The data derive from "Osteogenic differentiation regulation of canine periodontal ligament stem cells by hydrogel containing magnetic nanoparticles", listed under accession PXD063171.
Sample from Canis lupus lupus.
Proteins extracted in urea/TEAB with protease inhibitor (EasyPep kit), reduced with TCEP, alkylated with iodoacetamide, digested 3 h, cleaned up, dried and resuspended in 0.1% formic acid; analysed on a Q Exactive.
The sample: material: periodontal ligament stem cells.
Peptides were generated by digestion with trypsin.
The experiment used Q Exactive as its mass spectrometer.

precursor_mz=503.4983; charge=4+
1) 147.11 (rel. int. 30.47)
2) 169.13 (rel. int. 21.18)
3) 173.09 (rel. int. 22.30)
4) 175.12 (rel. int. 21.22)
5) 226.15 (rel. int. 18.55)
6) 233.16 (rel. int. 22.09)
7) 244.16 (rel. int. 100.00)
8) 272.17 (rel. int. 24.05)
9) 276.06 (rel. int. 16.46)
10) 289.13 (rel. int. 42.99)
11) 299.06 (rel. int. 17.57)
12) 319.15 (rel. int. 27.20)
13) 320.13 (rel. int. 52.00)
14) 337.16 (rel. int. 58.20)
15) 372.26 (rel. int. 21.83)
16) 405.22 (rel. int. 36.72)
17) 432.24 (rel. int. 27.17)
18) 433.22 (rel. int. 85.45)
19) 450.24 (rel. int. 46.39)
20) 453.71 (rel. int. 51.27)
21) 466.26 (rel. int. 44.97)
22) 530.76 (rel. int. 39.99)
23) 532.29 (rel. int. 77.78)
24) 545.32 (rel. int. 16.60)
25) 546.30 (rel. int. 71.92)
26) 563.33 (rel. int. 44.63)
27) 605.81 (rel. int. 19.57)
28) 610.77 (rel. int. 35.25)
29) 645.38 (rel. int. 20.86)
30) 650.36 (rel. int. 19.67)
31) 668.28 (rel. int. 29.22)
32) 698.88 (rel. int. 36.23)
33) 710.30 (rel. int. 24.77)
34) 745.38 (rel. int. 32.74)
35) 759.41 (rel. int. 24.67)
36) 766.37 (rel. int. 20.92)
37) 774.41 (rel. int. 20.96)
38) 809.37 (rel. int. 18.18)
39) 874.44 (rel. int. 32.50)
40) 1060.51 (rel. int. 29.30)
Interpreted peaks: 147.11 y1 +K, 244.16 y2 +P, 372.26 y3 +K, 532.29 y4 +C[Carbamidomethyl], 645.38 y5 +I, 759.41 y6 +N, 874.44 y7 +D, 1060.51 y9 +GE, 530.76 y9++, 610.77 y10++ +C[Carbamidomethyl], 668.28 y11++ +D, 337.16 b3 +QAH, 450.24 b4 +I, 563.33 b5 +L, 226.15 y2-H2O, 319.15 b3-H2O, 320.13 b3-NH3, 432.24 b4-H2O, 433.22 b4-NH3, 545.32 b5-H2O, 546.30 b5-NH3, 774.41 b7-NH3, 276.06 int. DC[Carbamidomethyl], 289.13 int. C[Carbamidomethyl]K
Leading candidate: QAHILLDC[Carbamidomethyl]GEDNIC[Carbamidomethyl]KPK (prob. 0.99)
Calculated mass: 2009.9663 Da; Precursor mass error: -1.1 ppm; Backbone bonds with an ion: 13 of 16; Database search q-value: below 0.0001; Observed mass: 2009.964 Da